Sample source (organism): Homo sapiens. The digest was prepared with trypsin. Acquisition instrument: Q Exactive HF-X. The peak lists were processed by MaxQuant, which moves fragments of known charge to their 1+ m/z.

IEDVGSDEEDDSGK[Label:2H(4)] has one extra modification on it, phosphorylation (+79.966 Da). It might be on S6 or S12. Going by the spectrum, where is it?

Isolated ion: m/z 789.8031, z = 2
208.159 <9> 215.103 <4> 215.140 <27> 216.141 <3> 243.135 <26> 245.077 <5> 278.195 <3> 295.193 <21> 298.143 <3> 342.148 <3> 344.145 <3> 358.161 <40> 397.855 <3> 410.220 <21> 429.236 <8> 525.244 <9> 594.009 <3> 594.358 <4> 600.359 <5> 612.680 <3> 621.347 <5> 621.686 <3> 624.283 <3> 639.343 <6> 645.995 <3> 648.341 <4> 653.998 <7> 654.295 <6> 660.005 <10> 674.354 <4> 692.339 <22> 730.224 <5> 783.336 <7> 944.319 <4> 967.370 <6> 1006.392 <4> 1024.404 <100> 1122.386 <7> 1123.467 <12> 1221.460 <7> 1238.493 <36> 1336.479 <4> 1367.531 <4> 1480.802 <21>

Result: site S6, IEDVGS[Phospho]DEEDDSGK[Label:2H(4)]. Checked against y3 at 295.193, y4 at 410.220 and y5 at 525.244: S6 fits, no fit for S12.

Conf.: firm
Peak labels:
208.159: y2
295.193: y3
410.220: y4
525.244: y5
654.295: y6
783.336: y7
1122.386: y10
1221.460: y11
1336.479: y12
243.135: b2
358.161: b3
967.370: y9-H3PO4
1024.404: y10-H3PO4
1123.467: y11-H3PO4
1238.493: y12-H3PO4
1367.531: y13-H3PO4
215.140: a2
215.103: internal-DV
245.077: internal-ED
344.145: internal-EDV